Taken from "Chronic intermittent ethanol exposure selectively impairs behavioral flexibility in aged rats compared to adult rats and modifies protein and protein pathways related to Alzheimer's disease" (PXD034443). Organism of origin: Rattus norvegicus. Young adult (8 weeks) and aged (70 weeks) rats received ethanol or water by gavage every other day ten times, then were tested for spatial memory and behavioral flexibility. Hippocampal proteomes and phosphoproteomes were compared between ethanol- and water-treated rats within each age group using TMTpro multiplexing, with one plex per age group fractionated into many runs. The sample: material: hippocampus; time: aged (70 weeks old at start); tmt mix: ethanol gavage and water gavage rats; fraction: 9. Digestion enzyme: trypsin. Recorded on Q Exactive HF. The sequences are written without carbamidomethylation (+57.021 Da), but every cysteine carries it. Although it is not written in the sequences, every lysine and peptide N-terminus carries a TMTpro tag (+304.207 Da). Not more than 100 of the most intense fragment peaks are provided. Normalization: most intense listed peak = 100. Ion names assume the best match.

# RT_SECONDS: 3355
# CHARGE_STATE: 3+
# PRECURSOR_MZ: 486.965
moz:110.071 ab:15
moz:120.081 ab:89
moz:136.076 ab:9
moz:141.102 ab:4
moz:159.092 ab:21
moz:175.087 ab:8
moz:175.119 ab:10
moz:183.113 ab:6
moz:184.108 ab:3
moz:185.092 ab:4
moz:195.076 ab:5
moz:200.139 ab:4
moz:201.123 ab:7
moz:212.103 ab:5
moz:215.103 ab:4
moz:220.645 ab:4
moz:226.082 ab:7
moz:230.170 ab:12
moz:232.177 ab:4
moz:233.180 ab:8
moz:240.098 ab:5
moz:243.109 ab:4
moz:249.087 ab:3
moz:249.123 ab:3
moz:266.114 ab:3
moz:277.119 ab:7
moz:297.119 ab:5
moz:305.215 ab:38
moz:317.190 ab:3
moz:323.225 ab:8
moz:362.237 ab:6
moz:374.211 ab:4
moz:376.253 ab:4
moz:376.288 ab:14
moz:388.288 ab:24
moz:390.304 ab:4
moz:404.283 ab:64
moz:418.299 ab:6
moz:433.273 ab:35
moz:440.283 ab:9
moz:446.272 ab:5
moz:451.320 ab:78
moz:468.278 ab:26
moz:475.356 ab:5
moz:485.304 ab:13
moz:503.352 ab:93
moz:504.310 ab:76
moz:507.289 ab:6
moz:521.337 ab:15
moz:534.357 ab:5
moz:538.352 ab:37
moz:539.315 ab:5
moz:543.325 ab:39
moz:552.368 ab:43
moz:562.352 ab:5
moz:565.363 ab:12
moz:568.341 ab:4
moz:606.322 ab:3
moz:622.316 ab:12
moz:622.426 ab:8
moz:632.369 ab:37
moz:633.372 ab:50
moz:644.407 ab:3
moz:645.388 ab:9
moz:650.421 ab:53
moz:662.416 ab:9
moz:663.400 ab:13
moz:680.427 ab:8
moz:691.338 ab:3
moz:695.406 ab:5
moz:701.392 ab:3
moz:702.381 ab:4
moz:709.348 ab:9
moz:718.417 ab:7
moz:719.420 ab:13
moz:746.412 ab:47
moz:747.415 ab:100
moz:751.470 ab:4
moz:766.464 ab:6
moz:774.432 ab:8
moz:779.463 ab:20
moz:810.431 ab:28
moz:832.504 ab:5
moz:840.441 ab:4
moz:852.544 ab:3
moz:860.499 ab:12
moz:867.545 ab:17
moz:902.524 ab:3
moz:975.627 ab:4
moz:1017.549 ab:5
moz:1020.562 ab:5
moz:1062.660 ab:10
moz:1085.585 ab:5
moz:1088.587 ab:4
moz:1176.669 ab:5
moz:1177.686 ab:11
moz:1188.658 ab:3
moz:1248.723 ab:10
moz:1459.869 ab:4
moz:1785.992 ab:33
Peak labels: 451.320 is y1, 552.368 is y2, 680.427 is y3, 404.283 is b1, 503.352 is b2, 650.421 is b3, 779.463 is b4, 534.357 is y2-H2O, 662.416 is y3-H2O, 663.400 is y3-NH3, 376.288 is a1, 475.356 is a2, 622.426 is a3, 751.470 is a4, 120.081 is F immonium, 305.215 is cleaved tag
Candidate peptides:
  VVFEQTK [0.99]
Mods: only the fixed ones
Molecular formula: C55[13C]14H113N11[15N]4O18
Calculated monoisotopic mass: 1457.8739 Da
Intensity explained: 35%
Stretches of unproven order: none